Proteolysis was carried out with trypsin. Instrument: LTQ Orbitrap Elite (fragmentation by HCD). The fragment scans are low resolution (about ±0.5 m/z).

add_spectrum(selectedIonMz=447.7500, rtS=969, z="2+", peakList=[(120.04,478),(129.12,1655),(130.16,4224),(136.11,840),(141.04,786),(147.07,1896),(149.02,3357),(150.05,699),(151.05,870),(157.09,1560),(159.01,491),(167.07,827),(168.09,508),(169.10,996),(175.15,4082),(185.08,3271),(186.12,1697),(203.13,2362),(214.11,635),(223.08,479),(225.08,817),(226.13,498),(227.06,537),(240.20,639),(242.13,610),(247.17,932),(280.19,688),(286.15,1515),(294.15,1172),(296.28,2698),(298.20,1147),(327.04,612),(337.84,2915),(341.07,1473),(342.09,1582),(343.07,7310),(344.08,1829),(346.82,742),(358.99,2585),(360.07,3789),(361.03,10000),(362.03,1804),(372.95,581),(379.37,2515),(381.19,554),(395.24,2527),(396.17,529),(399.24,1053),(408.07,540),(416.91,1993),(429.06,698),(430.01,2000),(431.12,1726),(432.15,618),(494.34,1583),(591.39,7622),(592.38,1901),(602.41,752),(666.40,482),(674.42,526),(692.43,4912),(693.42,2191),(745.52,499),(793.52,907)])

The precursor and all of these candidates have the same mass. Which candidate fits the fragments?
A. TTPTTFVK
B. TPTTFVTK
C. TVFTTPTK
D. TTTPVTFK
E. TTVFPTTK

Best fit: D

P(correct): 0.99
Peaks accounted for: 120.04 [immonium F]; 129.12 [y1-H2O]; 130.16 [y1-NH3]; 147.07 [y1]; 175.15 [a2]; 185.08 [b2-H2O]; 203.13 [b2]; 286.15 [b3-H2O]; 294.15 [y2]; 296.28 [y5++]; 346.82 [y6++]; 395.24 [y3]; 396.17 [y3 13C]; 494.34 [y4]; 591.39 [y5]; 592.38 [y5 13C]; 674.42 [y6-H2O]; 692.43 [y6]; 693.42 [y6 13C]; 793.52 [y7]